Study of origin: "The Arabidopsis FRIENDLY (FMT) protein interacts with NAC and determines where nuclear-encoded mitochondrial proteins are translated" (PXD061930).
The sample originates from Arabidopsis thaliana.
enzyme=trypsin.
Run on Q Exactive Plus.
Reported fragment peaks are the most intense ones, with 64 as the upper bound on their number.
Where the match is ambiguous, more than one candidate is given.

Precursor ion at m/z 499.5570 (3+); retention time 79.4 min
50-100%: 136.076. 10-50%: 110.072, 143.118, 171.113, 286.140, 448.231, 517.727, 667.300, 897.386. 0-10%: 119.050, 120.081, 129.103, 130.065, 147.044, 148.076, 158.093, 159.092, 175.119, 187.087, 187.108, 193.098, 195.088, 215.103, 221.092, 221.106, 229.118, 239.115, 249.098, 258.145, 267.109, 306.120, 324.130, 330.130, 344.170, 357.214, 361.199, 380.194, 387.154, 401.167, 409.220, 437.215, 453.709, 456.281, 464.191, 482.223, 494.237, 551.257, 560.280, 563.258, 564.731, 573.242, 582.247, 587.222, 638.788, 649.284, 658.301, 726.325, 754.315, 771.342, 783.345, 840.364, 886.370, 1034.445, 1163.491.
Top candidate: YGIEHGGGYDSWR
Certainty: secure, 99%
PTMs: none
Molecular formula: C67H89N19O21
Error: +0.8 ppm
Intensity explained: 74%
Cleavages seen: 12 of 12
Observed mass: 1495.649 Da
Stretches of unproven order: none
Peak assignments:
y1: 175.119
y2: 361.199
y3: 448.231
y4: 563.258
y5: 726.325
y6: 783.345
y7: 840.364
y8: 897.386
y9: 1034.445
y9++: 517.727
y10: 1163.491
y10++: 582.247
y11++: 638.788
y12++: 667.300
b2: 221.092
b8: 771.342
y1-NH3: 158.093
y2-NH3: 344.170
y10-H2O++: 573.242
y12-H2O++: 658.301
a2: 193.098
int GI-CO: 143.118
int GI: 171.113
int HG: 195.088
int EH-CO: 239.115
int EH-H2O: 249.098
int EH: 267.109
int EHG-H2O: 306.120
int EHG: 324.130
int IEH: 380.194
int GIEH: 437.215
H immonium: 110.072
Y immonium: 136.076
W immonium: 159.092